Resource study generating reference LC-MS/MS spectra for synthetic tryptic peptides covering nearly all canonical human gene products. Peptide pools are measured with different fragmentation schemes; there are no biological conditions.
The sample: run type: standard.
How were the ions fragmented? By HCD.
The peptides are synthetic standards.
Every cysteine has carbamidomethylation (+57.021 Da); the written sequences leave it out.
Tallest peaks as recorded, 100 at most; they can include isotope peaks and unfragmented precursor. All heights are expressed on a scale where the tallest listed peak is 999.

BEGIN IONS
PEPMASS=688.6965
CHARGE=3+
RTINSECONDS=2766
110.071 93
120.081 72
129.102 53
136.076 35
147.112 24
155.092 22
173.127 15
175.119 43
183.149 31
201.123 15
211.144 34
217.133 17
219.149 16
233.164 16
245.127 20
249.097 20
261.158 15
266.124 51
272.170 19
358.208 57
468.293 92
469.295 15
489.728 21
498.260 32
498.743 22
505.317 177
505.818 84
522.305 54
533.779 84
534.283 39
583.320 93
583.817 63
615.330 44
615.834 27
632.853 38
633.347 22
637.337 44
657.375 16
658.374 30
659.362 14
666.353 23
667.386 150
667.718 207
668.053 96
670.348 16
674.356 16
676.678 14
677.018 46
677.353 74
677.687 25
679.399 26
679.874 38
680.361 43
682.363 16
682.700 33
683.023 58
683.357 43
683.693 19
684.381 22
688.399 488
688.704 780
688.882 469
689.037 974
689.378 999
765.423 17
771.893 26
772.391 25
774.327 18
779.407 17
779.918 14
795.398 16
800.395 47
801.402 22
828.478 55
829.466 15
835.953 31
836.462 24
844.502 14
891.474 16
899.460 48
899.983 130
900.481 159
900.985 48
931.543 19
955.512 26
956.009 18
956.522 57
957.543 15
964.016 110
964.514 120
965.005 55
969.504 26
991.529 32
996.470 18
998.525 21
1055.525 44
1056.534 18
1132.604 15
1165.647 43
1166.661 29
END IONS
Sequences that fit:
1) HQQLFRNAAVVYDFLSR [99%]
Modifications: none | Monoisotopic mass: 2063.0701 Da | Error: -1.2 ppm
Assigned peaks:
175.119  y1
522.305  y4
637.337  y5
800.395  y6
899.460  y7
998.525  y8
779.407  y13++
835.953  y14++
899.983  y15++
964.016  y16++
266.124  b2
498.260  b8++
533.779  b9++
583.320  b10++
632.853  b11++
771.893  b13++
245.127  y2-NH3
358.208  y3-NH3
891.474  y15-NH3++
955.512  y16-NH3++
249.097  b2-NH3
682.700  parent-H2O+++
683.023  parent-NH3+++
110.071  immonium H
120.081  immonium F
136.076  immonium Y
534.283  b9++ isotope
583.817  b10++ isotope
683.357  parent-NH3+++ isotope
683.693  parent-NH3+++ 2nd isotope
772.391  b13++ isotope
801.402  y6 isotope
900.481  y15++ isotope
900.985  y15++ 2nd isotope
956.009  y16-NH3++ isotope
964.514  y16++ isotope